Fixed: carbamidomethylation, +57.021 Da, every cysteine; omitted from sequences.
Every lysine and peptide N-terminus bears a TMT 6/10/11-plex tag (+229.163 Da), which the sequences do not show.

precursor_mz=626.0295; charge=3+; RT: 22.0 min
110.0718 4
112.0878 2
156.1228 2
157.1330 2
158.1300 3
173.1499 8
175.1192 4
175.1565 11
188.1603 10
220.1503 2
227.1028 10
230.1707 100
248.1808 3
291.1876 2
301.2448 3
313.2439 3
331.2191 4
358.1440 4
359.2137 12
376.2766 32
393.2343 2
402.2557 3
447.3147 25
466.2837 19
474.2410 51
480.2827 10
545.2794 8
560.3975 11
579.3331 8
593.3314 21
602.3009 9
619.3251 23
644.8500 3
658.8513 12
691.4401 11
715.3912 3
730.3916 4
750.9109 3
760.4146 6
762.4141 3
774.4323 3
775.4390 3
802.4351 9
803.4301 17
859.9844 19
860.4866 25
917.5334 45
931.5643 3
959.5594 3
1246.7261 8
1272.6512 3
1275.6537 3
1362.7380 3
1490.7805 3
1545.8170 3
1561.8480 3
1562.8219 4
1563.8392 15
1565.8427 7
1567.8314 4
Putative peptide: EDAGKPEMLAK (firm, 99%)
Modifications: only the fixed ones; Formula: C74[13C]12H145N16[15N]3O24S; Calculated mass: 1875.0744 Da; Precursor error: -4.1 ppm; Intensity explained: 59%; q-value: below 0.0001; Species: Danio rerio; Neutral mass: 1875.067 Da; Stretches of unproven order: P6-E7
Explained peaks: y1 = 376.2766 | y2 = 447.3147 | y3 = 560.3975 | y4 = 691.4401 | y6 = 917.5334 | b1 = 359.2137 | b2 = 474.2410 | b3 = 545.2794 | b4 = 602.3009 | b5 = 959.5594 | b5²⁺ = 480.2827 | b7²⁺ = 593.3314 | b8²⁺ = 658.8513 | b9²⁺ = 715.3912 | b10²⁺ = 750.9109 | a1 = 331.2191 | a5 = 931.5643 | int PE = 227.1028 | int PEM = 358.1440 | tag ion = 230.1707

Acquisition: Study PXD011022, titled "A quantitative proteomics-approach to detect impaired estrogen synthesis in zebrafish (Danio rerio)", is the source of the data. The biological material was derived from Danio rerio. Conditions of this sample: material: testis; time: 21 days exposure. Proteolytic enzyme: trypsin. The instrument was Q Exactive.